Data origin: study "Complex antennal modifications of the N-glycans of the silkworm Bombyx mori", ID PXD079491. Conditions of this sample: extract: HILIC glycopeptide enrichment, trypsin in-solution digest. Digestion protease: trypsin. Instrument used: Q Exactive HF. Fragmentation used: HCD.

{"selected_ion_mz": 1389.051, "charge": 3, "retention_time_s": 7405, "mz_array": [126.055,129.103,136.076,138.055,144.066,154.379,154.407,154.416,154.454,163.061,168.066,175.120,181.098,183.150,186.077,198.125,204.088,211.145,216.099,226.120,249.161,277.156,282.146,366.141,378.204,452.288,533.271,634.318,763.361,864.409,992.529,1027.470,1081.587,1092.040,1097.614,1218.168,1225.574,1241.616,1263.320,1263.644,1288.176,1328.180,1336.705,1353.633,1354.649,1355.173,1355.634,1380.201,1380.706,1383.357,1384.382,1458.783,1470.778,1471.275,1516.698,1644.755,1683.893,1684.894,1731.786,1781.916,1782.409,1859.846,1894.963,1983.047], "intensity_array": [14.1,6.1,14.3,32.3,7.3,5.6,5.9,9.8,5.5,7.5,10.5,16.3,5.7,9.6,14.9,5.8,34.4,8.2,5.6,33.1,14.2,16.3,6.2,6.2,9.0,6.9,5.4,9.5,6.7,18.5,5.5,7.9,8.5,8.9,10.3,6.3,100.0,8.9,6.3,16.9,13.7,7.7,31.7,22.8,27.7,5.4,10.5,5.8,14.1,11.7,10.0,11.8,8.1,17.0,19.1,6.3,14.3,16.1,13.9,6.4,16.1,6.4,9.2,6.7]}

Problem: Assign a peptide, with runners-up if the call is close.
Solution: IYTPQPIQRPYTPQPTTPILQSQYQPTYTETTQER (firm)

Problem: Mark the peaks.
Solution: 136.076 = Imm-Y, 175.120 = y1, 183.150 = int PI-CO, 198.125 = int PQ-CO, 211.145 = int PI, 216.099 = int QS, 226.120 = int PQ, 249.161 = a2, 277.156 = b2, 378.204 = b3, 452.288 = int PILQ, 533.271 = y4, 634.318 = y5, 763.361 = y6, 864.409 = y7, 1027.470 = y8, 1092.040 = y18++, 1097.614 = b9, 1225.574 = y10, 1241.616 = y21++, 1353.633 = y11, 1383.357 = prec-NH3+++, 1458.783 = b12, 1470.778 = b25++, 1471.275 = b25++ isotope, 1516.698 = y12, 1644.755 = y13, 1683.893 = b14, 1684.894 = b14 isotope, 1731.786 = y14, 1781.916 = y30++, 1782.409 = y30++ isotope, 1859.846 = y15, 1983.047 = b17